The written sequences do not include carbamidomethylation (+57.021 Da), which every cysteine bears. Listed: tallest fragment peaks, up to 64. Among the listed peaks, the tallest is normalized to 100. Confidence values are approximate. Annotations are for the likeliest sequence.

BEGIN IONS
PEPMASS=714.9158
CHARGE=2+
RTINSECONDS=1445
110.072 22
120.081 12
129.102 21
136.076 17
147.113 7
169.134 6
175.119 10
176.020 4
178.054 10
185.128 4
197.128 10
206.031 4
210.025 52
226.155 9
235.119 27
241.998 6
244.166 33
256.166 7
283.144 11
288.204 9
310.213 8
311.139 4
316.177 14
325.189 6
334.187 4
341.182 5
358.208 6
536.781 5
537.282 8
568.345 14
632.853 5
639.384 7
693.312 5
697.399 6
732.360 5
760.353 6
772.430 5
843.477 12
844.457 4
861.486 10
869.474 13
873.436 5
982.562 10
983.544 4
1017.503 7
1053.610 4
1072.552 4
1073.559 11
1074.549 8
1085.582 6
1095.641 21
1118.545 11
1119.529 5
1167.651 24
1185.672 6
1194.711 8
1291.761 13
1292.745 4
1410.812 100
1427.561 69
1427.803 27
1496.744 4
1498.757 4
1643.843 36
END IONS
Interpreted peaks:
147.113 y1 +K
244.166 y2 +P
358.208 y3 +N
568.345 y5 +PL
639.384 y6 +A
869.474 y8 +TE
982.562 y9 +L
1095.641 y10 +I
1194.711 y11 +V
1291.761 y12 +P
235.119 b2 +HP
334.187 b3 +V
861.486 b8
1185.672 b11 +PLN
129.102 y1-H2O
226.155 y2-H2O
341.182 y3-NH3
316.177 b3-H2O
772.430 b7-H2O
843.477 b8-H2O
1053.610 b10-H2O
1167.651 b11-H2O
632.853 b12-H2O^2
310.213 PVI internal
325.189 PLN internal
110.072 immonium H
Leading candidate: HPVILTEAPLNPK
P(correct): 50%
Close rivals: HPVLLTEAPLNPK, 50%
Observed mass: 1427.817 Da

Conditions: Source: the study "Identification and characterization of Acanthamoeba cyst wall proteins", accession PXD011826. Biological source: Acanthamoeba castellanii str. Neff. The sample: strain: Neff; material: purified mature cyst walls. Enzymatic digestion was performed using trypsin.